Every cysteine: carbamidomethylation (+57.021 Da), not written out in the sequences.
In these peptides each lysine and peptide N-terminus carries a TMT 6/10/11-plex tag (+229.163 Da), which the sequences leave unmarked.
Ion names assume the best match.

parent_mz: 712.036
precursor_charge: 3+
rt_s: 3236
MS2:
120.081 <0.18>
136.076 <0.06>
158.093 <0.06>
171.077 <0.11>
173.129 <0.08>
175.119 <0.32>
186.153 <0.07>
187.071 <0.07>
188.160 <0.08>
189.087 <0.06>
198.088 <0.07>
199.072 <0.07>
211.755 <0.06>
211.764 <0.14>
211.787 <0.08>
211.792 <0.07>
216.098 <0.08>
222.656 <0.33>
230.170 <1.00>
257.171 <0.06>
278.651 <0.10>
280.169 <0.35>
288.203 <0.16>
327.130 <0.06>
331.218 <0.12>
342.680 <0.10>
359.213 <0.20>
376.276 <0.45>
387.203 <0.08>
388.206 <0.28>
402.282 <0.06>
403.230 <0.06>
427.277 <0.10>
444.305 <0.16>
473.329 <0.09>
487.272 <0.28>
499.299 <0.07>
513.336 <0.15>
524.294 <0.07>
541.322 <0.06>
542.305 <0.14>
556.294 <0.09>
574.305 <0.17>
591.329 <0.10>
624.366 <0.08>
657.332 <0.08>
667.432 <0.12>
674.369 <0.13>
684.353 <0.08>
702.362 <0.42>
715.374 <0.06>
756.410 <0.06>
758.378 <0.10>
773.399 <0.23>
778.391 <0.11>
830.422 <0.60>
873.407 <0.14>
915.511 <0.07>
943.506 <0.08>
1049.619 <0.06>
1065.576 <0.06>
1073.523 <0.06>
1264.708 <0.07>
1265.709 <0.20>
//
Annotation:
158.093: y1-NH3
171.077: int TS-H2O
175.119: y1
189.087: int TS
198.088: int QS-H2O
216.098: int QS
222.656: y3²⁺
230.170: intact tag
280.169: y4²⁺
288.203: y2
331.218: a1
359.213: b1
388.206: y6²⁺
427.277: y3-NH3
444.305: y3
487.272: b2
541.322: y4-H2O
542.305: y4-NH3
556.294: b3-H2O
574.305: b3
657.332: y5-NH3
674.369: a4
684.353: b4-H2O
702.362: b4
758.378: y6-NH3
773.399: b5
830.422: b6
873.407: y7-NH3
915.511: a7
943.506: b7
1073.523: y9-NH3
Peptide call: EQSQAGLTSLDTDDRLR, near certain, 99%
PTMs: only the fixed ones; Calculated mass: 2133.0865 Da; Bond coverage: 12 of 16; From protein: 2-oxo-4-hydroxy-4-carboxy-5-ureidoimidazoline decarboxylase (Urad, Q283N4); Protein positions: 87-103; Order taken from the database: T8-D11, T12-D13

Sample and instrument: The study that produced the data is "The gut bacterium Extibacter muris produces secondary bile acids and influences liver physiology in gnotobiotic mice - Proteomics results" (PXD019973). The sample is from Mus musculus. Sample details: material: liver. Cleaved with trypsin. The measurements were made on Q Exactive HF.